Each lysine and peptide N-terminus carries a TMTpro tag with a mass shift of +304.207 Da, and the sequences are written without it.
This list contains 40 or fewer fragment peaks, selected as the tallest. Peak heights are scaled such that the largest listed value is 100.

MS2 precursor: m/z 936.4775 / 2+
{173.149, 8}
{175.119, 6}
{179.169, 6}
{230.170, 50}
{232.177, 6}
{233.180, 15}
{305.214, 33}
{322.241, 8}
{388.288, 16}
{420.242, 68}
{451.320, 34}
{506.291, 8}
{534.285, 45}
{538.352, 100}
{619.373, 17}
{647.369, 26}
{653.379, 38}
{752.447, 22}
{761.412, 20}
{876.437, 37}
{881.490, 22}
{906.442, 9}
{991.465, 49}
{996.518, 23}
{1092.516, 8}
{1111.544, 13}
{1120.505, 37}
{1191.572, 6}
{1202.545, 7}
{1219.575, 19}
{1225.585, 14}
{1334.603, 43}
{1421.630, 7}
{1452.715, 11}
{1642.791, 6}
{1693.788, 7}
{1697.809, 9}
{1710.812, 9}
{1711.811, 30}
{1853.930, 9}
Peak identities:
451.320: y1 +K
538.352: y2 +S
653.379: y3 +D
752.447: y4 +V
881.490: y5 +E
996.518: y6 +D
1111.544: y7 +D
1225.585: y8 +N
1452.715: y10 +NL
420.242: b1 +D
534.285: b2 +N
647.369: b3 +L
761.412: b4 +N
876.437: b5 +D
991.465: b6 +D
1120.505: b7 +E
1219.575: b8 +V
1334.603: b9 +D
1421.630: b10 +S
1202.545: b8-NH3
506.291: a2
619.373: a3
1092.516: a7
305.214: cleaved tag
Assignment: DNLNDDEVDSK, probability 99%
Mods: only the fixed ones | Molecular formula: C65[13C]14H128N16[15N]4O31 | Explained intensity: 78% | Source protein: Tyrosine-protein kinase Lyn (Lyn, P25911) | Residues: 10-20

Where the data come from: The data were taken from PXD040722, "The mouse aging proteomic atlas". The sample material stems from Mus musculus. Sample conditions: strain: C57BL/6J; genotype: wild type; mixed in run: ages 6, 15, 24 and 30 months. Proteins were proteolysed with trypsin. Acquisition was done on Orbitrap Fusion Lumos.